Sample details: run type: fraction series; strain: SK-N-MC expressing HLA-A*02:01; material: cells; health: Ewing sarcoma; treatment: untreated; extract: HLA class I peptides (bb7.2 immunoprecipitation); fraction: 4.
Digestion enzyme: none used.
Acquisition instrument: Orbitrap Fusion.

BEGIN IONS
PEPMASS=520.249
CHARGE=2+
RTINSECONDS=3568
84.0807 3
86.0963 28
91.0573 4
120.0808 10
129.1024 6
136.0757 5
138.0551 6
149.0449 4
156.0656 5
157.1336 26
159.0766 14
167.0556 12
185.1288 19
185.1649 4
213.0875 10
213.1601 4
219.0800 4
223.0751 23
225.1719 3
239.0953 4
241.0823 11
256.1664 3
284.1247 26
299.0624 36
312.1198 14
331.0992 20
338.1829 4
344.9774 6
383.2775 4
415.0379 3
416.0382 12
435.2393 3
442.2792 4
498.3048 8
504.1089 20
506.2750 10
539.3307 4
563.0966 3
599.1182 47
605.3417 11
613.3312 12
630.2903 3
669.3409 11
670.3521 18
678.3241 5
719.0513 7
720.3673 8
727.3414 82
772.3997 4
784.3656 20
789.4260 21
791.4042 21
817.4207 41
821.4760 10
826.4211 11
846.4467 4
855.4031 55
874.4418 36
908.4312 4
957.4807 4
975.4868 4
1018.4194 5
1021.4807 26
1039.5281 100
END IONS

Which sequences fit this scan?
RLLDDGFGM[Oxidation] (confident)

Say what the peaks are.
y2+ 223.0751
b3+ 383.2775
b4+ 498.3048
b5+ 613.3312
b6+ 670.3521
b7+ 817.4207
b8+ 874.4418
y2-CH4SO+ 159.0766
a7+ 789.4260
a8+ 846.4467
Imm-L/I 86.0963
Imm-F 120.0808
Another precursor seems to contribute: ALADYAM[Oxidation]RL (2+, m/z 520.27): b2+ 185.1288, b3+ 256.1664, y3+ 435.2393, y4+ 506.2750, y5+ 669.3409, y6+ 784.3656, y7+ 855.4031, b8+ 908.4312